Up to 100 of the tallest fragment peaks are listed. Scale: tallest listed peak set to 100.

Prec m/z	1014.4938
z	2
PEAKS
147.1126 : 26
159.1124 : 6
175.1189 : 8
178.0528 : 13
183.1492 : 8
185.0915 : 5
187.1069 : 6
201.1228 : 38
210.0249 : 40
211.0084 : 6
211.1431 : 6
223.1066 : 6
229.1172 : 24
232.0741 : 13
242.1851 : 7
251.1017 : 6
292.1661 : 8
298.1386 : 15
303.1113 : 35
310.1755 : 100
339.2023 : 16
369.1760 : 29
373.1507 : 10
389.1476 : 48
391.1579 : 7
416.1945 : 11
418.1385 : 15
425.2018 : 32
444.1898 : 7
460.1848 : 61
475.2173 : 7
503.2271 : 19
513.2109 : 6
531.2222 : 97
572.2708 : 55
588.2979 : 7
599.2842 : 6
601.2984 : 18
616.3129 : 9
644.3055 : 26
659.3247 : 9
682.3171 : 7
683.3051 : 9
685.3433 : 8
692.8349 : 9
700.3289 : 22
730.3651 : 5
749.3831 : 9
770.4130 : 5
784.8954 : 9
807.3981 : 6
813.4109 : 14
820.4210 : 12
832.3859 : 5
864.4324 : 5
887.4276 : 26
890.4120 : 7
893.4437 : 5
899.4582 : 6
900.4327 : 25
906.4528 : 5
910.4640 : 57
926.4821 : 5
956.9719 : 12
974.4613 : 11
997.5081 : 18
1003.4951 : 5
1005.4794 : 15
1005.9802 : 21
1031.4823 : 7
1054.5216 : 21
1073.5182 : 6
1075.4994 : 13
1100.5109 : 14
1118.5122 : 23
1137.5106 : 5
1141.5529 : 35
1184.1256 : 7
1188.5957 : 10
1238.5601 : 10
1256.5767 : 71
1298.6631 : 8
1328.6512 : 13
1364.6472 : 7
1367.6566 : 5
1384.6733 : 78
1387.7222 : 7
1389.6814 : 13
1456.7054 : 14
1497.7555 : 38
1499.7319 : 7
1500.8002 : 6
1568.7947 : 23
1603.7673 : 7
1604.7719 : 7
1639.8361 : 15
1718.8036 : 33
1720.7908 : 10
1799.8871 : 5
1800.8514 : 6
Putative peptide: DIC[Carbamidomethyl]AALKDSGSPLQFDYK
Assignment confidence: 0.99
Calculated mass: 2026.9670 Da
Error: +3.0 ppm
Share of listed intensity explained: 78%
Bonds covered: 17 of 17
Protein: Ribosomal RNA processing protein 1 homolog B (Rrp1b, Q91YK2)
Residues: 277-294
Observed mass: 2026.973 Da
Order not fixed by the main ion series: none
Peak assignments: 147.1126 is y1 +K; 310.1755 is y2 +Y; 425.2018 is y3 +D; 572.2708 is y4 +F; 700.3289 is y5 +Q; 813.4109 is y6 +L; 910.4640 is y7 +P; 1054.5216 is y9 +GS; 1141.5529 is y10 +S; 1256.5767 is y11 +D; 1384.6733 is y12 +K; 692.8349 is y12 2+; 1497.7555 is y13 +L; 749.3831 is y13 2+; 1568.7947 is y14 +A; 784.8954 is y14 2+; 1639.8361 is y15 +A; 820.4210 is y15 2+; 900.4327 is y16 2+ +C[Carbamidomethyl]; 956.9719 is y17 2+ +I; 229.1172 is b2 +DI; 389.1476 is b3 +C[Carbamidomethyl]; 460.1848 is b4 +A; 531.2222 is b5 +A; 644.3055 is b6 +L; 887.4276 is b8 +KD; 974.4613 is b9 +S; 1031.4823 is b10 +G; 1118.5122 is b11 +S; 1328.6512 is b13 +PL; 1456.7054 is b14 +Q; 1603.7673 is b15 +F; 1718.8036 is b16 +D; 292.1661 is y2-H2O; 682.3171 is y5-H2O; 683.3051 is y5-NH3; 893.4437 is y7-NH3; 1238.5601 is y11-H2O; 1367.6566 is y12-NH3; 513.2109 is b5-H2O; 1100.5109 is b11-H2O; 599.2842 is b12-H2O 2+; 201.1228 is a2; 503.2271 is a5; 616.3129 is a6; 1003.4951 is a10; 1005.4794 is prec-H2O 2+; 1005.9802 is prec-NH3 2+; 183.1492 is PL-CO internal; 185.0915 is SP internal; 211.1431 is PL internal; 232.0741 is C[Carbamidomethyl]A internal; 242.1851 is LK internal; 303.1113 is C[Carbamidomethyl]AA internal; 339.2023 is PLQ internal; 391.1579 is QFD internal; 416.1945 is IC[Carbamidomethyl]AA internal; 601.2984 is PLQFD internal; 1604.7719 is b15 iso1

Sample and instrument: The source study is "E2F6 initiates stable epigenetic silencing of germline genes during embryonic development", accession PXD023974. Taxon: Mus musculus. The study asks how the transcription factor E2F6, a PRC1.6 subunit, targets DNA methylation silencing to germline genes in early mouse embryonic development. For the proteomics part, anti-HA immunoprecipitations from nuclear extracts of mouse embryonic stem cells stably expressing 3xHA-E2F6 were compared with immunoprecipitations from untransfected control cells to identify E2F6 interaction partners. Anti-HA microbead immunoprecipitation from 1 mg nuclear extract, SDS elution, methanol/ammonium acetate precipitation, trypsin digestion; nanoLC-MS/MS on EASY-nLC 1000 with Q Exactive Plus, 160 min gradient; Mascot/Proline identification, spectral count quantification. The sample: strain: E14TG2a embryonic stem cells; material: nuclear extract; genotype: 3xHA-E2F6 expressing; treatment: anti-HA immunoprecipitation. MS used: Q Exactive Plus.